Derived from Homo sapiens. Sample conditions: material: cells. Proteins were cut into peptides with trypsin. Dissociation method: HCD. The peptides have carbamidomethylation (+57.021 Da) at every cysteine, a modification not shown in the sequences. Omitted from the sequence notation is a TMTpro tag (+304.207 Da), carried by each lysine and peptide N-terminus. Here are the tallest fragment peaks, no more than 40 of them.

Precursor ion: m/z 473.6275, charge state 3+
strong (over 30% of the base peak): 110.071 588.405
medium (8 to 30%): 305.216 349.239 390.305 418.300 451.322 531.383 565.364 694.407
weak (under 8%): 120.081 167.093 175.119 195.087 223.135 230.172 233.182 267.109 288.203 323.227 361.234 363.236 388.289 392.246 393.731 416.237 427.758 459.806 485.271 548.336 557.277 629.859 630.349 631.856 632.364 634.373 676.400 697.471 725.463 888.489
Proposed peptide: ILGHENK
Confidence: 99%
Other contenders: none
Modified residues: only the fixed ones | Chemical formula: C51[13C]14H109N13[15N]4O17 | Bonds covered: 6 of 6 | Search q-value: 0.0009 | From protein: Isovaleryl-CoA dehydrogenase, mitochondrial (IVD, P26440) | Measured neutral mass: 1417.861 Da
Labelled peaks:
110.071: imm H
167.093: internal-GH-CO
195.087: internal-GH
267.109: internal-HE
305.216: cleaved tag
363.236: b4++
390.305: a1
416.237: y4++
418.300: b1
427.758: b5++
451.322: y1
531.383: b2
548.336: y2-NH3
565.364: y2
588.405: b3
676.400: y3-H2O
694.407: y3
697.471: a4
725.463: b4
888.489: y5